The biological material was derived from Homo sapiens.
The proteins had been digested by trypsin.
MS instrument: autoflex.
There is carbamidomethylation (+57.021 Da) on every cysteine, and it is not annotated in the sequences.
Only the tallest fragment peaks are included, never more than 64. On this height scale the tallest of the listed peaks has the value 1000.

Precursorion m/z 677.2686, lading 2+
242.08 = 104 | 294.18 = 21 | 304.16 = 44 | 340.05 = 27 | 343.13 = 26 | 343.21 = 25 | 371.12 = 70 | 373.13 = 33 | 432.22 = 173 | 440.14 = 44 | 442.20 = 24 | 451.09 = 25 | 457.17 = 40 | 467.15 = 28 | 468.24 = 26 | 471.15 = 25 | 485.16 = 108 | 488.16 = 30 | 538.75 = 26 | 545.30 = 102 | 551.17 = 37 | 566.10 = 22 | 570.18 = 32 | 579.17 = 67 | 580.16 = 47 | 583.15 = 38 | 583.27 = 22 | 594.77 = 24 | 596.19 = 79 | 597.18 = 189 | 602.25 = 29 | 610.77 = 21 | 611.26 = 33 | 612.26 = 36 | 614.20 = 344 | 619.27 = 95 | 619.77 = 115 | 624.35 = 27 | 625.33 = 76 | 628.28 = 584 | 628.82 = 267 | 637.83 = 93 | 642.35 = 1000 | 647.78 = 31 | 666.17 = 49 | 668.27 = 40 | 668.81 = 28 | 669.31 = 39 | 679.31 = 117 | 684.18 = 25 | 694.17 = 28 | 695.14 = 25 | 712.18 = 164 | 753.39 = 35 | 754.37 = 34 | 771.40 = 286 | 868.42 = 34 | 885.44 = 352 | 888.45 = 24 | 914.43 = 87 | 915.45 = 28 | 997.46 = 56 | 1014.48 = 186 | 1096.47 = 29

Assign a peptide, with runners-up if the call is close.
S[Phospho]GDENEPIQER
Chance of being right: 99%

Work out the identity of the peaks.
mz,ion
242.08,b3-H3PO4
304.16,y2
340.05,b3
371.12,b4-H3PO4
432.22,y3
451.09,b4-H2O
468.24,internal-EPIQ
485.16,b5-H3PO4
488.16,internal-DENE
545.30,y4
566.10,b5-NH3
583.15,b5
614.20,b6-H3PO4
624.35,y5-H2O
625.33,y5-NH3
628.28,parent-H3PO4 2+
642.35,y5
668.27,parent-H2O 2+
684.18,a6
694.17,b6-H2O
712.18,b6
753.39,y6-H2O
754.37,y6-NH3
771.40,y6
868.42,y7-NH3
885.44,y7
997.46,y8-NH3
1014.48,y8

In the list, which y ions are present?
y2, y3, y4, y5, y6, y7 and y8.

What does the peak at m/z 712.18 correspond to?
The signal at m/z 712.18 corresponds to b6, namely the first 6 residues (SGDENE), charge 1+.

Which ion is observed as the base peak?
What appears at m/z 642.35 is y5, namely the last 5 residues (PIQER), charge 1+.